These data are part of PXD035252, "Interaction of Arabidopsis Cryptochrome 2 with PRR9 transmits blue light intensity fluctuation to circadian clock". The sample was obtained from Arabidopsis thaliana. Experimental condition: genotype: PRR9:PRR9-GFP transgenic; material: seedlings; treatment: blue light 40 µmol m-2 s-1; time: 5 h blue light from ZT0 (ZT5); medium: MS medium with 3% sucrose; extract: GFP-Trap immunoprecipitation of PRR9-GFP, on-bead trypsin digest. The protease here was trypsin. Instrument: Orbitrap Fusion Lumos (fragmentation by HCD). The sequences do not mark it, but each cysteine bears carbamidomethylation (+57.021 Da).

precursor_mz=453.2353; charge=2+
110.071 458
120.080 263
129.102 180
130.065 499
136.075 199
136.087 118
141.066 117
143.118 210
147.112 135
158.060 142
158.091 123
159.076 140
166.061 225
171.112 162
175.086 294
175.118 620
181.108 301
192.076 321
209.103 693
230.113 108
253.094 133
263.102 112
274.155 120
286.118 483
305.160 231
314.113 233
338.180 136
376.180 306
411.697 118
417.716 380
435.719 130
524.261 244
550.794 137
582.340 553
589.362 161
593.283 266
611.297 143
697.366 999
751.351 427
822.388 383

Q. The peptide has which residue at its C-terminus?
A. Arginine, symbol R.

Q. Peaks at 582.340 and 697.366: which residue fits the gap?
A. The two peaks differ by 115.026; this matches aspartate (D), residue mass 115.027.

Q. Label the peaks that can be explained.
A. 175.118 [y1 +R], 582.340 [y4 +FIF], 697.366 [y5 +D], 417.716 [y6(2+) +H], 209.103 [b2 +AH], 158.091 [y1-NH3], 305.160 [y2-NH3], 181.108 [a2], 253.094 [internal HD], 263.102 [internal DF], 110.071 [imm(H)], 120.080 [imm(F)]

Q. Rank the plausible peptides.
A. AHDFIFR, probability 0.99

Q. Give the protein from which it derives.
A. (thale cress) hypothetical protein (AT9943_LOCUS17149, A0A7G2F241), residues 474 to 480 (shared; other genes: 9).

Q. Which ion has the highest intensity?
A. The peak at m/z 697.366 is the ion y5, which here means the last 5 residues (DFIFR), charge 1+.